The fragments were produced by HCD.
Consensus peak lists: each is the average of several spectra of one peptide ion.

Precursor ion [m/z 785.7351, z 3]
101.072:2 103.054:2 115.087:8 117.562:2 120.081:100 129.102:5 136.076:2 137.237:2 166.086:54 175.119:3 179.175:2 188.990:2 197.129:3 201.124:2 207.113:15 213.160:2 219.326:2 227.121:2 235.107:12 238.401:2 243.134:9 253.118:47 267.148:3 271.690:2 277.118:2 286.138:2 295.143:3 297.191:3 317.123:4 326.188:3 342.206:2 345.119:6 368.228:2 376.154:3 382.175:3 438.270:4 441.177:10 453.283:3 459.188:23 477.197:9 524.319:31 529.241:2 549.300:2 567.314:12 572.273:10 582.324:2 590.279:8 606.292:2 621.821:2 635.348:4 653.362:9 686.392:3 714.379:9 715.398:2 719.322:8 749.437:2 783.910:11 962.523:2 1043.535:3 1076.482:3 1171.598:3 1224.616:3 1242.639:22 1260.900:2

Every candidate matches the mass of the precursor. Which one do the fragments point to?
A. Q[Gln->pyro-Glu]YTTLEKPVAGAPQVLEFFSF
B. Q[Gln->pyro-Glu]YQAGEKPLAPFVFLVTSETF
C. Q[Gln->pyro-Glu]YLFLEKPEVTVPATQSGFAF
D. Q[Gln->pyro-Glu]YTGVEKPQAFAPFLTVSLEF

A
Matches (b and y ions) = 11 for A, 1 for B, 2 for C and 2 for D.

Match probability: 0.99
Marked peaks: imm Q = 101.072, imm F = 120.081, imm Y = 136.076, y1 = 166.086, int PV = 197.129, int VL = 213.160, y2-H2O = 235.107, int LE = 243.134, y2 = 253.118, int FF-CO = 267.148, int EF = 277.118, int FF = 295.143, int VLE = 342.206, b3 = 376.154, y3-H2O = 382.175, int PQVL = 438.270, b4-H2O = 459.188, b4 = 477.197, y4-H2O = 529.241, int PQVLE = 567.314, b5-H2O = 572.273, b5 = 590.279, b12++ = 621.821, int PQVLEF = 714.379, b6 = 719.322, b15++ = 783.910, b9 = 1043.535, b11 = 1171.598, b12-H2O = 1224.616, b12 = 1242.639